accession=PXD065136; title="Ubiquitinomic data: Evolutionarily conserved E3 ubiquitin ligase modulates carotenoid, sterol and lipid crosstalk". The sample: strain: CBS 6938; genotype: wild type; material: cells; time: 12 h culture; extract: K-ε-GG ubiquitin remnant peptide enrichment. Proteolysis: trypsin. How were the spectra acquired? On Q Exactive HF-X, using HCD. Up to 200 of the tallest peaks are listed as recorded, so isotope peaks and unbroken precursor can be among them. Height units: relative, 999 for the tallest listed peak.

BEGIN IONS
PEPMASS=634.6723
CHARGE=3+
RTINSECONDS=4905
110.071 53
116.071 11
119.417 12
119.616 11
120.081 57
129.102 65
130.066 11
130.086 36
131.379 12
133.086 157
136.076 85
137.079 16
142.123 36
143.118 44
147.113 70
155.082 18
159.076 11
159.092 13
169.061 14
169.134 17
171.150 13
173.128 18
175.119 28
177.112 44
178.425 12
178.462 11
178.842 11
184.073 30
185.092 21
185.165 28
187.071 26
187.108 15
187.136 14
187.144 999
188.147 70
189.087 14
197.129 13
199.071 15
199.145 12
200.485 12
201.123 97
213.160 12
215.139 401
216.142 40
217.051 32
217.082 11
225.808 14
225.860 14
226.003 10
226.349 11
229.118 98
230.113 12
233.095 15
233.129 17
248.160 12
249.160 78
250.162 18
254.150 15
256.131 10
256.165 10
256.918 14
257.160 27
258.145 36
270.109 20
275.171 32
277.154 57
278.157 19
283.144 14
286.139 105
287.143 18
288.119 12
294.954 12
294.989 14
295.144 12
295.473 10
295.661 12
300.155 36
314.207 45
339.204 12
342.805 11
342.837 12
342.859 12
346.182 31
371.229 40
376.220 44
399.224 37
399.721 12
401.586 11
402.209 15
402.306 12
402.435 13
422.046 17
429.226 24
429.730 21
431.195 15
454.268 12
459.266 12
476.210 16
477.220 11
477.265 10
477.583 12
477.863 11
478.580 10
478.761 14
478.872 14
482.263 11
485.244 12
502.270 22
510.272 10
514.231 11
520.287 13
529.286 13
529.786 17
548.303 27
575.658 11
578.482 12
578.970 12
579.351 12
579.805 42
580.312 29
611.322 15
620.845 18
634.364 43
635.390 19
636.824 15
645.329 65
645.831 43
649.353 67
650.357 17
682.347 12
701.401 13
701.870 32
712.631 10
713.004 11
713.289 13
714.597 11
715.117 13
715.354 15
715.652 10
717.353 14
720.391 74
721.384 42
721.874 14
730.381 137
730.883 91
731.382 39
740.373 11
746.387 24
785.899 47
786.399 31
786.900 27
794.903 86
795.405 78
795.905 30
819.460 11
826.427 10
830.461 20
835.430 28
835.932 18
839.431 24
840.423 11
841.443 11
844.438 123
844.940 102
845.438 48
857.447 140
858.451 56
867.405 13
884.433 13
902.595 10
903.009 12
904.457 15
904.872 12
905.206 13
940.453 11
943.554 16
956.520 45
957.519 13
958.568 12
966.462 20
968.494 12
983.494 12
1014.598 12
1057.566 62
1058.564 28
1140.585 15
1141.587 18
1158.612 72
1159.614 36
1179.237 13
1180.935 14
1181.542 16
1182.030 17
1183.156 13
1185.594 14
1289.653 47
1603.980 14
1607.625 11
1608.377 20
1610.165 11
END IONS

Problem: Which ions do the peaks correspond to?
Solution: 147.113 [y1 +K], 275.171 [y2 +Q], 376.220 [y3 +T], 548.303 [y5 +TA], 649.353 [y6 +T], 720.391 [y7 +A], 857.447 [y8 +H], 429.226 [y8++], 956.520 [y9 +V], 478.761 [y9++], 1057.566 [y10 +T], 529.286 [y10++], 1158.612 [y11 +T], 579.805 [y11++], 1289.653 [y12 +M], 645.329 [y12++], 701.870 [y13++ +L], 730.381 [y14++ +G], 794.903 [y15++ +E], 844.438 [y16++ +V], 215.139 [b2 +TI], 314.207 [b3 +V], 129.102 [y1-H2O], 130.086 [y1-NH3], 257.160 [y2-H2O], 258.145 [y2-NH3], 839.431 [y8-H2O], 840.423 [y8-NH3], 1141.587 [y11-NH3], 721.384 [y14-H2O++], 721.874 [y14-NH3++], 785.899 [y15-H2O++], 835.430 [y16-H2O++], 197.129 [b2-H2O], 482.263 [b5-H2O], 187.144 [a2], 159.076 [internal-EG-CO], 169.061 [internal-EG-H2O], 173.128 [internal-TV-CO], 185.165 [internal-IV-CO], 187.071 [internal-EG], 201.123 [internal-TV], 213.160 [internal-IV], 229.118 [internal-VE], 230.113 [internal-TQ], 233.095 [internal-MT], 286.139 [internal-VEG], 300.155 [internal-EGL], 346.182 [internal-LMT], 399.224 [internal-IVEG], 431.195 [internal-EGLM], 110.071 [H immonium], 188.147 [a2 isotope], 216.142 [b2 isotope], 287.143 [internal-VEG isotope], 429.730 [y8++ isotope], 529.786 [y10++ isotope], 580.312 [y11++ isotope], 645.831 [y12++ isotope], 650.357 [y6 isotope], 730.883 [y14++ isotope], 731.382 [y14++ 2nd isotope], 786.399 [y15-H2O++ isotope], 786.900 [y15-H2O++ 2nd isotope], 795.405 [y15++ isotope], 795.905 [y15++ 2nd isotope], 835.932 [y16-H2O++ isotope], 844.940 [y16++ isotope], 845.438 [y16++ 2nd isotope], 858.451 [y8 isotope], 957.519 [y9 isotope], 1058.564 [y10 isotope], 1159.614 [y11 isotope]

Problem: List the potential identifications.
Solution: TIVEGLMTTVHATTATQK
Certainty: confident
Other contenders: -

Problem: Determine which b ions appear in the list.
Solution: b2 and b3.

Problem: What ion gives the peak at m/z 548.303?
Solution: The peak at m/z 548.303 is the ion y5, which here means the last 5 residues (TATQK), charge 1+.

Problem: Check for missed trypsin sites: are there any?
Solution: None present.